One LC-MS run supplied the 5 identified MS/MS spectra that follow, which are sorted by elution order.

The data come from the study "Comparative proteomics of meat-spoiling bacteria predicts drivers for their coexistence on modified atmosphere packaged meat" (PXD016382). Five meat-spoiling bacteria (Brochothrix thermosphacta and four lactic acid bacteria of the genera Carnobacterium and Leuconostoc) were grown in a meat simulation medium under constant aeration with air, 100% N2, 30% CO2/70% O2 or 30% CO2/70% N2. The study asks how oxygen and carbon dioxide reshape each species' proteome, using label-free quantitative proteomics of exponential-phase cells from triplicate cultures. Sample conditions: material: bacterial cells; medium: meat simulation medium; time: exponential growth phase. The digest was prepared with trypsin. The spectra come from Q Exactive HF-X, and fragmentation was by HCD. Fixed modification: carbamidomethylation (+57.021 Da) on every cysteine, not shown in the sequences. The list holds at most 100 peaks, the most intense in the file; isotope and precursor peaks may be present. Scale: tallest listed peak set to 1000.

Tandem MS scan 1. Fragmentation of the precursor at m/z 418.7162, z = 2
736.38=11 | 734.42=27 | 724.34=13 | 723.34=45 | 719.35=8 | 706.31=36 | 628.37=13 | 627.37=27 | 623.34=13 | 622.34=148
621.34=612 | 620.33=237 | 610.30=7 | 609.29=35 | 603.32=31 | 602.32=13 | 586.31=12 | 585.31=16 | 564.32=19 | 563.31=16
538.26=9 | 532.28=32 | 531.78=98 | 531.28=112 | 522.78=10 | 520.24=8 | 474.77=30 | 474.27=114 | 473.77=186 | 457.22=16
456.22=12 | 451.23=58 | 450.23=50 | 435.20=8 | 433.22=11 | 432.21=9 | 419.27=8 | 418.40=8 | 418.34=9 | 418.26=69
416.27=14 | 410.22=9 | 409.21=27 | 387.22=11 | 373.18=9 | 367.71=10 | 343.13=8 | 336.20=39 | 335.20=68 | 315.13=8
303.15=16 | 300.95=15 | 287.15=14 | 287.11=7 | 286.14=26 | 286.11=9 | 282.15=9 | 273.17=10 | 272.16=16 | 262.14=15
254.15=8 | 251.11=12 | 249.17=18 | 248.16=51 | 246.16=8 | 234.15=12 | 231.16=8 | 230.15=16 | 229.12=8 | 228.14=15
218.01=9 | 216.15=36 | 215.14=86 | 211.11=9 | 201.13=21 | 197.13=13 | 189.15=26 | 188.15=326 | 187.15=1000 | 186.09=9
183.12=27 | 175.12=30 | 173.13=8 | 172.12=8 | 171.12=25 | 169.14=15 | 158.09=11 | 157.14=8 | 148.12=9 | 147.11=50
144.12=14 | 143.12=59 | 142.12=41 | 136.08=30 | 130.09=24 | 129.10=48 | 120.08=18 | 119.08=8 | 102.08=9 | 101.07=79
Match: INAEFDK, 0.90
Matched intensity: 8%
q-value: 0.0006
Source protein: Foldase protein PrsA (prsA, A0AAW8RA13)
Fragment matches:
immonium F 120.08
y1-H2O 129.10
y1-NH3 130.09
y1 147.11
y1 M+1 148.12
b2-NH3 211.11
b2 228.14
y2 262.14
b3-NH3 282.15
y3 409.21
y3 M+1 410.22
y4 538.26
y5 609.29
y6-NH3 706.31
y6 723.34
y6 M+1 724.34
Probably co-isolated: TIGIDSTK, 2+, precursor 417.74. Ions: b2 215.14, y2 248.16, b3 272.16, y3 335.20, y4 450.23, y5 563.31, y6 620.33

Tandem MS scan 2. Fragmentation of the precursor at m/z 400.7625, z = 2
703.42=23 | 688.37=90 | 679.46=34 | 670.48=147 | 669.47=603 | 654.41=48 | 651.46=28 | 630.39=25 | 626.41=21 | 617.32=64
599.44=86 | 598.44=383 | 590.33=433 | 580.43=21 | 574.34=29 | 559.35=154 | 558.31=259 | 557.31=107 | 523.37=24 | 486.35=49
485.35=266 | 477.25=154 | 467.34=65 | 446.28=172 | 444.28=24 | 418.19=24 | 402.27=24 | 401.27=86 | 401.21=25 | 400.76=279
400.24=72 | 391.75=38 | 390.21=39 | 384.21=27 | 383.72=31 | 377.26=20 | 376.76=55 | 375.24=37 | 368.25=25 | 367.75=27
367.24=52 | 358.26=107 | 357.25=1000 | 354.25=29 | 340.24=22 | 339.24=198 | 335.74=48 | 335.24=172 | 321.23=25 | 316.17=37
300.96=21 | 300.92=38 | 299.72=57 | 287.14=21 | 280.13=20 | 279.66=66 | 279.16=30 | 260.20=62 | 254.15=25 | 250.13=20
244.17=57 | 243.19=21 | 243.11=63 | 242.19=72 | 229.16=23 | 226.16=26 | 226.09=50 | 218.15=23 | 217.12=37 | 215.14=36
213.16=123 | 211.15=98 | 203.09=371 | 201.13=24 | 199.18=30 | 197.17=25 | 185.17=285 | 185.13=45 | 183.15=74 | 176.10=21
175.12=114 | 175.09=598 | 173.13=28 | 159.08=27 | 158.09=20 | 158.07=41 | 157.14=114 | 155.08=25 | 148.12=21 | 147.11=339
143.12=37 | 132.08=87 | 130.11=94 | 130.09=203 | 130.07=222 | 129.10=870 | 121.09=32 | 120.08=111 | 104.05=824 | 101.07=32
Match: MAIKPLK, 0.99
Matched intensity: 64%
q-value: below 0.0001
Fragment matches:
immonium M 104.05
y1-H2O 129.10
y1-NH3 130.09
y1-H2O M+1 130.11
y1 147.11
y1 M+1 148.12
int AI-CO 157.14
a2 175.09
a2 M+1 176.10
int PL-CO 183.15
int AI 185.13
b2 203.09
int PL 211.15
int KP 226.16
y2-H2O 242.19
y2-H2O M+1 243.19
y2 260.20
y5++ 299.72
b3 316.17
y6++ 335.24
y6++ M+1 335.74
y3-H2O 339.24
y3 357.25
y3 M+1 358.26
p++ 400.76
y4-H2O 467.34
y4 485.35
y4 M+1 486.35
y5 598.44
y5 M+1 599.44
b6 654.41
y6 669.47
y6 M+1 670.48
Probably co-isolated: VILSTGGR, 2+, precursor 401.75. Ions: b2 213.16, y4 390.21, y5 477.25, y6 590.33, y7 703.42

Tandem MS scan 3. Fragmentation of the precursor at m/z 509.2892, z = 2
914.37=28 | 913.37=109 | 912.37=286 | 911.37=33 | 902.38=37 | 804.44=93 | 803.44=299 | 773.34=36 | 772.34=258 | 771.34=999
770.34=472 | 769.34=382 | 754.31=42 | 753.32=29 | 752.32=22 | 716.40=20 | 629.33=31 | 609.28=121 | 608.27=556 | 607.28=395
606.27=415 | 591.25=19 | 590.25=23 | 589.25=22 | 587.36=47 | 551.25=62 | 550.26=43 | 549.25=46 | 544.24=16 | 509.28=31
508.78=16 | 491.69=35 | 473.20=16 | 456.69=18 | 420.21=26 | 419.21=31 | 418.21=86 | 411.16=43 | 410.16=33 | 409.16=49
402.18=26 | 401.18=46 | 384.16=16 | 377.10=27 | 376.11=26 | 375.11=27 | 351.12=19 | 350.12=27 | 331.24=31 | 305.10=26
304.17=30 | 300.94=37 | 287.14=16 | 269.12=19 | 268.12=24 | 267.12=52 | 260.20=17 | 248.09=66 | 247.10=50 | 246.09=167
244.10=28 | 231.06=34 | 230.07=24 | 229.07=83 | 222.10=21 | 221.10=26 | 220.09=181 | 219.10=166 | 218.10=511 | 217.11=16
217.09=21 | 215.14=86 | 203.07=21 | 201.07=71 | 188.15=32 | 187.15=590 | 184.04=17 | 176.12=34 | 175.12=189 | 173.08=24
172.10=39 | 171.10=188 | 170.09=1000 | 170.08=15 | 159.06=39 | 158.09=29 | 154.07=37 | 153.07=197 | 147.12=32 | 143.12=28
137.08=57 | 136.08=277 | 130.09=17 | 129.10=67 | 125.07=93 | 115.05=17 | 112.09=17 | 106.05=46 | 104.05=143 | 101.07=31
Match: TISEANAALK, 0.90
Matched intensity: 13%
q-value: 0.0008
Fragment matches:
y1-H2O 129.10
y1-NH3 130.09
y1 147.12
a2 187.15
a2 M+1 188.15
b2 215.14
y2 260.20
y3 331.24
y6 587.36
y7 716.40
y8 803.44
y8 M+1 804.44
Probably co-isolated: NMYGMNER, 2+, precursor 507.72. Ions: y1 175.12, b2 246.09, y2 304.17, b3 409.16, y3 418.21, y4 549.25, y5 606.27, y6 769.34

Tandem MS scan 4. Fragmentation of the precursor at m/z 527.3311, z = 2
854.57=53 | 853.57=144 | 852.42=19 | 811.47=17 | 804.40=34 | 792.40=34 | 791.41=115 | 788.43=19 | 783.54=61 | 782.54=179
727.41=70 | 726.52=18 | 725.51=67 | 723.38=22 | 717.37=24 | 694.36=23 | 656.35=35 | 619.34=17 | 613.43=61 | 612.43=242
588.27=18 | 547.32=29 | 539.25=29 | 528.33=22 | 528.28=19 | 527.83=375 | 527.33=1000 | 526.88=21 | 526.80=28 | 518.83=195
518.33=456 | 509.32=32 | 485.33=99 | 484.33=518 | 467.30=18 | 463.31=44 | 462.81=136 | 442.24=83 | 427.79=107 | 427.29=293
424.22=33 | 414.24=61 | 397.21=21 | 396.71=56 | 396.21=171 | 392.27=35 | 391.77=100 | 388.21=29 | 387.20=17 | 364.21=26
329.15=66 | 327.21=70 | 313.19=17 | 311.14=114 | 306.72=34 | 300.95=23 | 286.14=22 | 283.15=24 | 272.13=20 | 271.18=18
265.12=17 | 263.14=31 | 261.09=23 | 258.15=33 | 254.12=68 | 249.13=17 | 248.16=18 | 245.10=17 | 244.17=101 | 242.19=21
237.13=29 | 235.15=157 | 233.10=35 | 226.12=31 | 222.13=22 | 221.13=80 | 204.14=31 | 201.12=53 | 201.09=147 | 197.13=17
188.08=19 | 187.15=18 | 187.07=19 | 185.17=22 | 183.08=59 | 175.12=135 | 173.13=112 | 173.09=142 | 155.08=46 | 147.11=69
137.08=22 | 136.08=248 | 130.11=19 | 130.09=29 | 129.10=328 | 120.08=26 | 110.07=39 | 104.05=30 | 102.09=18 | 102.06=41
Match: EAAGLKPVIR, 0.99
Matched intensity: 65%
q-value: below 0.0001
Source protein: Glutamate--tRNA ligase (gltX, A0AAW8RAL4)
Fragment matches:
a1 102.06
a2 173.09
y1 175.12
b2-H2O 183.08
int PV 197.13
b2 201.09
int LK 242.19
b3-H2O 254.12
y2-NH3 271.18
b3 272.13
y5++ 306.72
b4-H2O 311.14
int AAGL 313.19
b4 329.15
y7++ 391.77
y7++ M+1 392.27
a5 414.24
b5-H2O 424.22
y8++ 427.29
y8++ M+1 427.79
b5 442.24
y9++ 462.81
y9++ M+1 463.31
y4-NH3 467.30
y4 484.33
y4 M+1 485.33
p-H2O++ 518.33
p-H2O++ M+1 518.83
p++ 527.33
p++ M+1 527.83
p++ M+2 528.33
y5 612.43
y5 M+1 613.43
y6 725.51
y6 M+1 726.52
y7 782.54
y7 M+1 783.54
y8 853.57
y8 M+1 854.57

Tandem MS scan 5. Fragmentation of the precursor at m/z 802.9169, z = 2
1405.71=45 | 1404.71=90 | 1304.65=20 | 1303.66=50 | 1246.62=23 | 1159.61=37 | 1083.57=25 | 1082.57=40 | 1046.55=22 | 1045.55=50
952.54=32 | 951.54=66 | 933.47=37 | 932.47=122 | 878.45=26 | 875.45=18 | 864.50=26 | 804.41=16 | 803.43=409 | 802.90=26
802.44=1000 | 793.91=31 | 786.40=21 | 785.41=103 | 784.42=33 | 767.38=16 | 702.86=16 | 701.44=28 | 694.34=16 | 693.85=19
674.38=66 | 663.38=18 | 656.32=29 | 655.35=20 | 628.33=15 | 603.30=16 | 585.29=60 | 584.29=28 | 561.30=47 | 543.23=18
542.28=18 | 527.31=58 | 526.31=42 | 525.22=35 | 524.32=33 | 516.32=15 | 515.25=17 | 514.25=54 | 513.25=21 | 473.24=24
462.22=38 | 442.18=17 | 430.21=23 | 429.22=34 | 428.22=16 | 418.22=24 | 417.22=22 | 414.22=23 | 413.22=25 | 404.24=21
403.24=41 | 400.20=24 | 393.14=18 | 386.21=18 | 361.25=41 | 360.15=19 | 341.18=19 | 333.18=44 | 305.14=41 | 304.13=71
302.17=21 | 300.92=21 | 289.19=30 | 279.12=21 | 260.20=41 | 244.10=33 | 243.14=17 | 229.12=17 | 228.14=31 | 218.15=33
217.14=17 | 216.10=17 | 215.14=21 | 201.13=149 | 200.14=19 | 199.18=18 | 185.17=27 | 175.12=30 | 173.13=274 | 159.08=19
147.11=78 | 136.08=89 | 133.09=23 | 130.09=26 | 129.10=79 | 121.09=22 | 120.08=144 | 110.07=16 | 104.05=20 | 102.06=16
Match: TVTGSNIEEIVEGEK, 0.99
Matched intensity: 31%
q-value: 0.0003
Fragment matches:
immonium E 102.06
y1-H2O 129.10
y1-NH3 130.09
y1 147.11
a2 173.13
b2 201.13
b3 302.17
y3 333.18
b4-H2O 341.18
b5-H2O 428.22
y4 462.22
y5 561.30
b7-H2O 655.35
y6 674.38
y13-H2O++ 693.85
y13-NH3++ 694.34
y13++ 702.86
y7-H2O 785.41
y7-NH3 786.40
p-H2O++ 793.91
y8 932.47
y8 M+1 933.47
y9 1045.55
y9 M+1 1046.55
y10 1159.61
y11 1246.62
y12 1303.66
y13 1404.71
y13 M+1 1405.71